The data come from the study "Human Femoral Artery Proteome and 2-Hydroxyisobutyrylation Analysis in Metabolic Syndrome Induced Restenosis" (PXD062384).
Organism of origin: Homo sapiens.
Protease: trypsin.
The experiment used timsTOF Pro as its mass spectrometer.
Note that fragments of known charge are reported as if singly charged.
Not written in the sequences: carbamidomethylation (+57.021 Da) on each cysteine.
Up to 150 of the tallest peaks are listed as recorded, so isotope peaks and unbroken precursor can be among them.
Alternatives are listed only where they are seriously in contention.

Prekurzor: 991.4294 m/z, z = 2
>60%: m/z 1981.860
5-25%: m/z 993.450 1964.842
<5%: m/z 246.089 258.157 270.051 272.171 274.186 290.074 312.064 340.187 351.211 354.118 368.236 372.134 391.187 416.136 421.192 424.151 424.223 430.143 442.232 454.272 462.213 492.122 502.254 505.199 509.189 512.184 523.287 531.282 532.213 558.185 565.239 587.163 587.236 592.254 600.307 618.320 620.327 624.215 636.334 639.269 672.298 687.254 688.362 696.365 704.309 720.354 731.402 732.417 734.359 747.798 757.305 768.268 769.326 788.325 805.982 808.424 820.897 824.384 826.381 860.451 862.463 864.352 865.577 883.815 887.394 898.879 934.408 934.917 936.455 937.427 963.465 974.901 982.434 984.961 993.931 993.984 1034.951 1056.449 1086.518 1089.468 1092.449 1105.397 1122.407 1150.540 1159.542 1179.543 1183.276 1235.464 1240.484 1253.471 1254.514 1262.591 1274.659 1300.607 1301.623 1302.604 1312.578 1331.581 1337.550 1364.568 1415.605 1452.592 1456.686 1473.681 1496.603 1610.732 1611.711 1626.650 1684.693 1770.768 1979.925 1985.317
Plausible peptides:
- NPCHN[-17.0265]GGLCEEISQEVR, very low, 35%
What each peak is: 274.186 -> y2+, 531.282 -> y4+, 618.320 -> y5+, 731.402 -> y6+, 860.451 -> y7+, 1262.591 -> y10+, 1473.681 -> y13+, 1610.732 -> y14+, 1770.768 -> y15+, 934.408 -> y16++, 372.134 -> b3+, 509.189 -> b4+, 1122.407 -> b10+, 600.307 -> y5-H2O+, 1302.604 -> y11-NH3+, 354.118 -> b3-H2O+, 1105.397 -> b10-NH3+, 982.434 -> precursor-H2O++, 1981.860 -> precursor+, 934.917 -> y16++ iso1